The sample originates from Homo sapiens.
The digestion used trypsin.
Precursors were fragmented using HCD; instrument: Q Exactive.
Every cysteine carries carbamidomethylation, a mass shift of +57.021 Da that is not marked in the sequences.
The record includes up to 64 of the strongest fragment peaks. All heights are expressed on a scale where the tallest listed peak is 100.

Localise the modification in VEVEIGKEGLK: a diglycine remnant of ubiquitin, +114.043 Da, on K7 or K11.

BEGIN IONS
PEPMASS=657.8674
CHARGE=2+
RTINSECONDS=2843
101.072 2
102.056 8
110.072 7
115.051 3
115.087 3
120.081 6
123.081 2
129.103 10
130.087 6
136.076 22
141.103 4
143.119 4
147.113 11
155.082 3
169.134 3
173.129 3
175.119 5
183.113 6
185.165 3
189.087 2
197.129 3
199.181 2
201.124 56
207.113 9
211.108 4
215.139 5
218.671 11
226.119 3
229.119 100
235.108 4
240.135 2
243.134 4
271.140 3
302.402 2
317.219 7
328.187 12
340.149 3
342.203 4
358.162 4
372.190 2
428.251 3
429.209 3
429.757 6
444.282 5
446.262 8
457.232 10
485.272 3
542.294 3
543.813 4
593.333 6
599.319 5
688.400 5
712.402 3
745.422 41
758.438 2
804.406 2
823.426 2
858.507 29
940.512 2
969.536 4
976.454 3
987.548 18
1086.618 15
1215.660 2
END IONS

The modification is on K7: VEVEIGK(gg)EGLK. What is seen for y(1) at 147.113, y(3) at 317.219 and y(4) at 446.262 fits K7 and does not fit K11.

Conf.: secure, 99%
Fragment ions:
147.113  y(1)
317.219  y(3)
446.262  y(4)
688.400  y(5)
745.422  y(6)
858.507  y(7)
429.757  y(7)++
987.548  y(8)
1086.618  y(9)
543.813  y(9)++
1215.660  y(10)
229.119  b(2)
328.187  b(3)
457.232  b(4)
129.103  y(1)-H2O
130.087  y(1)-NH3
428.251  y(4)-H2O
969.536  y(8)-H2O
485.272  y(8)-H2O++
211.108  b(2)-H2O
201.124  a(2)
215.139  internal EI-CO
243.134  internal EI
340.149  internal EVE-H2O
342.203  internal VEI
358.162  internal EVE
372.190  internal K(gg)E
429.209  internal GK(gg)E
542.294  internal EIGK(gg)
102.056  imm E